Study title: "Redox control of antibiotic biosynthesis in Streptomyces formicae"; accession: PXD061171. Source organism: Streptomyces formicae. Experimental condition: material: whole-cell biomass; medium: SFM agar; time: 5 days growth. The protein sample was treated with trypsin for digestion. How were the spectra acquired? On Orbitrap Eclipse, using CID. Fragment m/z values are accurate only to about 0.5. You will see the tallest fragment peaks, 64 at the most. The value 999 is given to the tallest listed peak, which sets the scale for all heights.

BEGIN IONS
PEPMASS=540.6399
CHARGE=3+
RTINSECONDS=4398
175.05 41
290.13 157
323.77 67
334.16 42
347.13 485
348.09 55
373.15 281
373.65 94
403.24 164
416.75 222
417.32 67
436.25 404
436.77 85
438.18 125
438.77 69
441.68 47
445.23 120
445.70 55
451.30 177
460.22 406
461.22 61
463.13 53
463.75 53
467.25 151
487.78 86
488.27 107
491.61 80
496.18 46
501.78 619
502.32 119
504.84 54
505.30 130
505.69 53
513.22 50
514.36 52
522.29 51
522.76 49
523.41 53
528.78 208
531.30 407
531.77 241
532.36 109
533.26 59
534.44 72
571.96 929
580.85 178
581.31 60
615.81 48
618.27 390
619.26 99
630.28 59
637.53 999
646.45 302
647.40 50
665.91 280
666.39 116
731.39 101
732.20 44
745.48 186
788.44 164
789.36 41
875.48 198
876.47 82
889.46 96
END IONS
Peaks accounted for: 175.05 (y1 +R) | 290.13 (y2 +D) | 347.13 (y3 +G) | 460.22 (y4 +I) | 531.30 (y5 +A) | 618.27 (y6 +S) | 731.39 (y7 +L) | 788.44 (y8 +G) | 875.48 (y9 +S) | 438.18 (y9 2+) | 487.78 (y10 2+ +V) | 646.45 (b5) | 745.48 (b6 +V) | 416.75 (b7 2+ +S) | 889.46 (b8 +G) | 445.23 (b8 2+) | 501.78 (b9 2+ +L) | 580.85 (b11 2+ +SA) | 637.53 (b12 2+ +I) | 665.91 (b13 2+ +G) | 513.22 (y5-H2O) | 514.36 (y5-NH3) | 436.25 (b8-H2O 2+) | 571.96 (b11-H2O 2+) | 334.16 (a1) | 505.30 (a4) | 461.22 (y4 isotope) | 619.26 (y6 isotope) | 647.40 (b5 isotope) | 732.20 (y7 isotope) | 789.36 (y8 isotope) | 876.47 (y9 isotope)
Ranked matches:
1) [+304.2071]-GGGGLVSGLSAIGDR (very high)
PTMs: a TMTpro tag on the N-terminus
Molecular formula: C62[13C]7H119N19[15N]2O23
Bond coverage: 10 of 14
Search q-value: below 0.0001
Species: Streptomyces formicae
Precursor neutral mass: 1618.898 Da
Residues whose order the peaks leave open: G1-L5